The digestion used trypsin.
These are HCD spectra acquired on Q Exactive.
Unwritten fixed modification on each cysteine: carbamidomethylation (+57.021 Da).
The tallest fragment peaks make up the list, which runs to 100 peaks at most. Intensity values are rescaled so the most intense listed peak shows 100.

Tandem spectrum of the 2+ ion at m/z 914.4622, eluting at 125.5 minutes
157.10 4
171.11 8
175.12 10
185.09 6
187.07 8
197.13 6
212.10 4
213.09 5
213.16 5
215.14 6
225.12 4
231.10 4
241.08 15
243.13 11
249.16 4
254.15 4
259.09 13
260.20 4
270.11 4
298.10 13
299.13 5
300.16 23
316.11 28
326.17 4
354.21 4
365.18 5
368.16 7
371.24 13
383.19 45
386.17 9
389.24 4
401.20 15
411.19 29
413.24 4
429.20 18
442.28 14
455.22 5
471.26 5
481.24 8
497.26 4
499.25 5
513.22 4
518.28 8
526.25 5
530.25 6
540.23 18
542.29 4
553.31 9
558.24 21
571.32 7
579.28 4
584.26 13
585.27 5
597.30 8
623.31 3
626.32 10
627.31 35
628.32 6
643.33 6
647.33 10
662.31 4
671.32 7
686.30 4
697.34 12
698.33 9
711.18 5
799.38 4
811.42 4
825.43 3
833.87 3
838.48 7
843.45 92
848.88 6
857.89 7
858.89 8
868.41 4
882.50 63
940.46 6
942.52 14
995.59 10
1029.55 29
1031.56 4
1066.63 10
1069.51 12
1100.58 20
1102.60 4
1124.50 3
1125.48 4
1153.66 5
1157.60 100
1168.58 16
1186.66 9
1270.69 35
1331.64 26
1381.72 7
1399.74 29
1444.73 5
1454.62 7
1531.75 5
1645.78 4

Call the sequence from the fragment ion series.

With a charge of 2+, the precursor at m/z 914.4622 amounts to 1826.910 Da as a neutral molecule.

The y ladder begins at 19.018 (water plus a proton) and is read from the C-terminus:
y2 260.20: +241.18 = perhaps K + L/I (order unknown)
y3 389.24: +129.04 = E
y4 518.28: +129.04 = E
y5 647.33: +129.05 = E
y7 843.45: +196.12 = perhaps P + V (order unknown)
y8 942.52: +99.07 = V
y9 1029.55: +87.03 = S
y10 1100.58: +71.03 = A
y11 1157.60: +57.02 = G
y12 1270.69: +113.09 = L/I
y13 1399.74: +129.05 = E
Remaining mass between the last y ion and MH+: 428.18 = a gap (residues unknown)

b series, N-terminal residue first, counted from a proton (1.007):
b2 259.09: +258.08 = possibly E + E
b3 316.11: +57.02 = G
b4 429.20: +113.09 = L/I
b5 558.24: +129.04 = E
b6 671.32: +113.08 = L/I
b? 799.38: +128.06 = perhaps Q, or A + G (order unknown)

These steps get as far as [258.08 Da]GLELGASV[196.12 Da]EEE[241.18 Da], leaving the gaps open. L = Leu or Ile.

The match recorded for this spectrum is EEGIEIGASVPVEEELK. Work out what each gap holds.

Gap 258.08 -> EE (258.085)
Gap 196.12 -> PV (196.121)
Gap 241.18 -> LK (241.179)
Its calculated mass is 1826.915 Da, and the precursor gives 1826.910.

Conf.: 99%
Ions assigned:
260.20,y2
389.24,y3
518.28,y4
647.33,y5
843.45,y7
942.52,y8
1029.55,y9
1100.58,y10
1157.60,y11
1270.69,y12
1399.74,y13
259.09,b2
316.11,b3
429.20,b4
558.24,b5
671.32,b6
799.38,b8
825.43,y7-H2O
542.29,y10-NH3 2+
1381.72,y13-H2O
241.08,b2-H2O
298.10,b3-H2O
411.19,b4-H2O
540.23,b5-H2O
868.41,b9-H2O
231.10,a2
401.20,a4
530.25,a5
643.33,a6
171.11,internal GI
187.07,internal EG
197.13,internal VP
215.14,internal IE-CO
225.12,internal IE-H2O
243.13,internal IE
300.16,internal EGI
326.17,internal PVE
413.24,internal GIEI
455.22,internal PVEE
584.26,internal PVEEE
697.34,internal PVEEEL
Looks chimeric with: SPNSLYVEELATYSEK (2+), giving b2 185.09, b3 299.13, b4 386.17, b5 499.25, y4 526.25, b6 662.31, y6 698.33, y7 811.42, y8 940.46, y9 1069.51, y11 1331.64, y12 1444.73, y13 1531.75